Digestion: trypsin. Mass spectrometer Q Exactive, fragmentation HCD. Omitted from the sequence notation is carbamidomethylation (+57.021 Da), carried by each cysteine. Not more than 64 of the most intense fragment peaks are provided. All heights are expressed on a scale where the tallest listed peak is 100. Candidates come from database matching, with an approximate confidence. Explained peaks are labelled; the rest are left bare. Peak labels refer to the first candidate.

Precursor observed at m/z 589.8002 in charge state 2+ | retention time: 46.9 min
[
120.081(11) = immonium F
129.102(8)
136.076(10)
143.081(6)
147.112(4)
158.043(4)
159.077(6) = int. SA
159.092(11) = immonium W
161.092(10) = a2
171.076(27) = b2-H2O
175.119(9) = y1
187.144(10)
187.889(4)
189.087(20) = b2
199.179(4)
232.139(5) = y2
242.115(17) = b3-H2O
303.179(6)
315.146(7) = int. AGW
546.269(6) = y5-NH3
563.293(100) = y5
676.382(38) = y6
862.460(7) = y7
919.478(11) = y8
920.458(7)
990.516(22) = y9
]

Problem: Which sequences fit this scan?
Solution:
#1 TSAGWLPSFGR, high, 99%

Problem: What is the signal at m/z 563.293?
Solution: The peak at m/z 563.293 is y5: the last 5 residues (PSFGR), charge 1+.

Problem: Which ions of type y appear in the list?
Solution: y1, y2, y5, y6, y7, y8 and y9.

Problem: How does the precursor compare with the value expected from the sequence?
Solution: The deviation from the calculated m/z of 589.8013 is -1.8 ppm.

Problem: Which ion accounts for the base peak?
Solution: Ion y5 is the peak at m/z 563.293: the last 5 residues (PSFGR), charge 1+.